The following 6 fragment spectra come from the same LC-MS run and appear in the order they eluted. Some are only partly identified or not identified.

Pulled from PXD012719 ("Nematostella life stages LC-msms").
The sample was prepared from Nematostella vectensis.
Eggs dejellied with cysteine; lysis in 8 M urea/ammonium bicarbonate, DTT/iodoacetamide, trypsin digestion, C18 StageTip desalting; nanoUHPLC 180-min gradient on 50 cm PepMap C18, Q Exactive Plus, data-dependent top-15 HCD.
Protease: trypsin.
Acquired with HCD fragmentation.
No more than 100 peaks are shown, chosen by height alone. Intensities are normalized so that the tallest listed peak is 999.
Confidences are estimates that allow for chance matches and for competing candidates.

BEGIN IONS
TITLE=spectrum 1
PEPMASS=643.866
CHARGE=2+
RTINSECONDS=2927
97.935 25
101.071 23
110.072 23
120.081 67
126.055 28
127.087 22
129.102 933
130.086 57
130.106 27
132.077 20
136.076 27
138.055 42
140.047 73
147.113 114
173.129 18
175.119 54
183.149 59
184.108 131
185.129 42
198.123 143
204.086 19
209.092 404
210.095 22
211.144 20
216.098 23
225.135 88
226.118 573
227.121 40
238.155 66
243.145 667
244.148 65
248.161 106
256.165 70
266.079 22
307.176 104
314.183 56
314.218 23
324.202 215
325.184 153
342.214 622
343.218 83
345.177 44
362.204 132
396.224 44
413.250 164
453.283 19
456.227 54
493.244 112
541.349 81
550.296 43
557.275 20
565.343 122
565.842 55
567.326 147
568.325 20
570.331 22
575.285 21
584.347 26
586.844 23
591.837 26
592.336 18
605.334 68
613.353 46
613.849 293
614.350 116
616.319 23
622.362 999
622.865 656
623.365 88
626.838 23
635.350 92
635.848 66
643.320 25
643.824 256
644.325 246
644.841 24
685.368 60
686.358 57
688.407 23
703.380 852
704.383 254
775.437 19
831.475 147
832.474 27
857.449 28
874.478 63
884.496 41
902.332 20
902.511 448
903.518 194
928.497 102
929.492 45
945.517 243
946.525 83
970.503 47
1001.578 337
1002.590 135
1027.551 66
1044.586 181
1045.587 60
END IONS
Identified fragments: 147.113 y1 | 248.161 y2 | 362.204 y3 | 493.244 y4 | 703.380 y6 | 874.478 y7 | 945.517 y8 | 1044.586 y9 | 586.844 y10^2+ | 243.145 b2 | 342.214 b3 | 413.250 b4 | 584.347 b5 | 129.102 y1-H2O | 130.086 y1-NH3 | 345.177 y3-NH3 | 685.368 y6-H2O | 686.358 y6-NH3 | 857.449 y7-NH3 | 928.497 y8-NH3 | 1027.551 y9-NH3 | 225.135 b2-H2O | 226.118 b2-NH3 | 324.202 b3-H2O | 325.184 b3-NH3 | 396.224 b4-NH3 | 567.326 b5-NH3 | 314.218 a3 | 635.350 parent-NH3^2+ | 183.149 PL-CO internal | 211.144 PL internal | 216.098 NT internal | 453.283 AK[Carbamyl]PL internal | 456.227 PLMN internal | 557.275 PLMNT internal | 130.106 y1-H2O isotope | 227.121 b2-NH3 isotope | 244.148 b2 isotope | 343.218 b3 isotope | 568.325 b5-NH3 isotope | 635.848 parent-NH3^2+ isotope | 704.383 y6 isotope | 946.525 y8 isotope | 1045.587 y9 isotope
Top candidate: NKVAK[Carbamyl]PLMNTK
Certainty: 0.90
Alternative assignments: none close

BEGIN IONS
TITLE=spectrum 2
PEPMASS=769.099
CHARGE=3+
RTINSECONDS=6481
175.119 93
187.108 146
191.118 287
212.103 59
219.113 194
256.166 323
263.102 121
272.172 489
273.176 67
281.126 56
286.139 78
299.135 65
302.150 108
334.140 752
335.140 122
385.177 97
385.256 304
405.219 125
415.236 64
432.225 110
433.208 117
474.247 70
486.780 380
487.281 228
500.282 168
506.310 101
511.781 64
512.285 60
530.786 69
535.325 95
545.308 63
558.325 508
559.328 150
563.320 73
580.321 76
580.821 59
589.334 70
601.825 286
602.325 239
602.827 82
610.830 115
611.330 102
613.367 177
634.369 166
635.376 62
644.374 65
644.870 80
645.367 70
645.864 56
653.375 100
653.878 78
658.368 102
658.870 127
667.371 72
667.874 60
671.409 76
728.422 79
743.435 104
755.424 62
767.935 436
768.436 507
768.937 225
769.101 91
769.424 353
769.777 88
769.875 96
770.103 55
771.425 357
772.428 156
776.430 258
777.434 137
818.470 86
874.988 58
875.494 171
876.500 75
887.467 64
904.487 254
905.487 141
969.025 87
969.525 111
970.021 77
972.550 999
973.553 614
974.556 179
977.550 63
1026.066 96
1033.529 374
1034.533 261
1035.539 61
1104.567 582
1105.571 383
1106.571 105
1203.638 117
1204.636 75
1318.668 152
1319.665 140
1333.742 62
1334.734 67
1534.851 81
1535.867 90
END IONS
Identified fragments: 558.325 y5 | 671.409 y6 | 818.470 y7 | 875.494 y8 | 972.550 y9 | 486.780 y9^2+ | 1534.851 y15 | 969.025 y18^2+ | 256.166 b2 | 506.310 b4 | 634.369 b5 | 771.425 b6 | 511.781 b9^2+ | 610.830 b11^2+ | 1333.742 b12 | 667.371 b12^2+ | 1203.638 b11-NH3 | 601.825 b11-H2O^2+ | 658.368 b12-H2O^2+ | 743.435 a6 | 769.101 parent^3+ | 281.126 PNS-H2O internal | 299.135 PNS internal | 302.150 PGF internal | 415.236 IPGF internal | 512.285 PGFLP internal | 563.320 PPGPTI internal | 487.281 y9^2+ isotope | 559.328 y5 isotope | 602.325 b11-H2O^2+ isotope | 602.827 b11-H2O^2+ 2nd isotope | 611.330 b11^2+ isotope | 635.376 b5 isotope | 658.870 b12-H2O^2+ isotope | 667.874 b12^2+ isotope | 772.428 b6 isotope | 876.500 y8 isotope | 969.525 y18^2+ isotope | 970.021 y18^2+ 2nd isotope | 973.553 y9 isotope | 974.556 y9 2nd isotope | 1204.636 b11-NH3 isotope | 1334.734 b12 isotope | 1535.867 y15 isotope
Top candidate: [Carbamyl]-VILHQHPPGPTIPGFLPNSLK
Certainty: 0.75
Alternative assignments: none close

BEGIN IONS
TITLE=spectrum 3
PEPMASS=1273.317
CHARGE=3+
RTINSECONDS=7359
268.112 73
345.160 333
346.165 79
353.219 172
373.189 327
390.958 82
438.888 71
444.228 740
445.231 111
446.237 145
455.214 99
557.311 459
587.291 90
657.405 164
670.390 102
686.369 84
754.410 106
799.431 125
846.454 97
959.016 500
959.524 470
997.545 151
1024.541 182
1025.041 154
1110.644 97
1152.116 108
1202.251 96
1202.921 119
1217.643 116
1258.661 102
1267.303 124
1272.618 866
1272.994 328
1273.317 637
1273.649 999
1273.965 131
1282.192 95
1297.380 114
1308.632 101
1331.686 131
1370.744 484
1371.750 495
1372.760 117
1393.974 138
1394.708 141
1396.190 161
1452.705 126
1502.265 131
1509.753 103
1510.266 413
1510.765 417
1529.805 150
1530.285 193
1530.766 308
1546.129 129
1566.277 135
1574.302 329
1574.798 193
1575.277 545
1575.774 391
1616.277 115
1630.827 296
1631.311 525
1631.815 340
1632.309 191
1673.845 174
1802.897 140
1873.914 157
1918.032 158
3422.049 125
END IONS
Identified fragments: 657.405 y5 | 997.545 y8 | 1110.644 y9 | 1370.744 y11 | 754.410 y12^2+ | 846.454 y14^2+ | 959.016 y16^2+ | 1024.541 y17^2+ | 1152.116 y20^2+ | 1331.686 y23^2+ | 1509.753 y26^2+ | 1574.302 y27^2+ | 1630.827 y28^2+ | 1802.897 y31^2+ | 373.189 b3 | 444.228 b4 | 557.311 b5 | 670.390 b6 | 799.431 b7 | 1267.303 parent-NH3^3+ | 345.160 IC[Carbamidomethyl]A internal | 346.165 IC[Carbamidomethyl]A internal isotope | 445.231 b4 isotope | 959.524 y16^2+ isotope | 1025.041 y17^2+ isotope | 1371.750 y11 isotope | 1372.760 y11 2nd isotope | 1510.266 y26^2+ isotope | 1510.765 y26^2+ 2nd isotope | 1574.798 y27^2+ isotope
Top candidate: VIC[Carbamidomethyl]AILENNQTEEGVVMPQALHPYLPQDLHFLK with an M+1 precursor
Certainty: 0.99
Alternative assignments: none close

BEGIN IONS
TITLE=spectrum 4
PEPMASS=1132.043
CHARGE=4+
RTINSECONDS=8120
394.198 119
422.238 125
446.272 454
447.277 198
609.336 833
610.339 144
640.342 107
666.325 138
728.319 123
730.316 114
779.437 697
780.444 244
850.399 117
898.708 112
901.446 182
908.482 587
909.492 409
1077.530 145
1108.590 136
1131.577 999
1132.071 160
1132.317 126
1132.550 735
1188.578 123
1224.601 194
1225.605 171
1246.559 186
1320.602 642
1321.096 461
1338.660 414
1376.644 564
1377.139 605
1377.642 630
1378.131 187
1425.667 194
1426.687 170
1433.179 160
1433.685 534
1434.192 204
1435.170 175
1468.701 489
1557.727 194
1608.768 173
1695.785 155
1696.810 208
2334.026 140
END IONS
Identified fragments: 446.272 y4 | 609.336 y5 | 779.437 y7 | 908.482 y8 | 1108.590 y10 | 1338.660 y12 | 1425.667 y13 | 730.316 b6 | 1188.578 b10 | 901.446 b16^2+ | 1246.559 b22^2+ | 1376.644 b24^2+ | 1433.179 b25^2+ | 447.277 y4 isotope | 610.339 y5 isotope | 780.444 y7 isotope | 909.492 y8 isotope | 1377.139 b24^2+ isotope | 1377.642 b24^2+ 2nd isotope | 1433.685 b25^2+ isotope | 1434.192 b25^2+ 2nd isotope
Top candidate: WFTHASPTLFNAGTNRPQMSSC[Carbamidomethyl]FLLTMSDDSIEGIYGTLR with an M+3 precursor
Certainty: 0.90
Alternative assignments: none close

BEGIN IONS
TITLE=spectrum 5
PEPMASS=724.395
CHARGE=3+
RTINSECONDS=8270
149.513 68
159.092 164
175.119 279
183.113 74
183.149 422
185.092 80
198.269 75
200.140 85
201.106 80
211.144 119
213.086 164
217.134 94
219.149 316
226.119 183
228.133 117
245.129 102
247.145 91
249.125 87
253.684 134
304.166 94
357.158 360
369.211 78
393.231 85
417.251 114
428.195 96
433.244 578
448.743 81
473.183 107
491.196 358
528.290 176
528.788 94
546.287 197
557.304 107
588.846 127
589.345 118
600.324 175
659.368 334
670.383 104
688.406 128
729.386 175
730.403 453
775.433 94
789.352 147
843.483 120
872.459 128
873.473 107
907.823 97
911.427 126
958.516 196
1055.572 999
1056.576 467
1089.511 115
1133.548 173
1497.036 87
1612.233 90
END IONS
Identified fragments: 175.119 y1 | 546.287 y4 | 659.368 y5 | 730.403 y6 | 843.483 y7 | 958.516 y8 | 1055.572 y9 | 528.290 y9^2+ | 247.145 b2 | 304.166 b3 | 417.251 b4 | 688.406 b7 | 557.304 b6-H2O | 670.383 b7-H2O | 219.149 a2 | 183.149 LP-CO internal | 185.092 PD-CO internal | 211.144 LP internal | 213.086 PD internal | 228.133 GLG internal | 357.158 PMQ internal | 369.211 GTLP internal | 428.195 PMQA internal | 528.788 y9^2+ isotope | 1056.576 y9 isotope
Top candidate: FVGLGTLPMQAPDLALEELR with an M+1 precursor
Certainty: 0.99
Alternative assignments: none close

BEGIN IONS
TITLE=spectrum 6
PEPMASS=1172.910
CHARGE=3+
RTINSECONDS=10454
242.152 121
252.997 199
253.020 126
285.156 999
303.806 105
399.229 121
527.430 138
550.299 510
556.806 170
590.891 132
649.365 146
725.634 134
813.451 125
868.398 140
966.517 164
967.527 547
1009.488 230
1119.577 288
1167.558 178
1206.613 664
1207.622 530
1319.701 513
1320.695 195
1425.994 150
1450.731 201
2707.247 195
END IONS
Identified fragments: 550.299 y4 | 649.365 y5 | 1119.577 y9 | 1206.613 y10 | 1319.701 y11 | 1167.558 b10 | 1207.622 y10 isotope | 1320.695 y11 isotope
Top candidate: DLTPDHEFLVLAC[Carbamidomethyl]DGIWDVLSNQEVVDFIR with an M+1 precursor
Certainty: 0.60
Alternative assignments: none close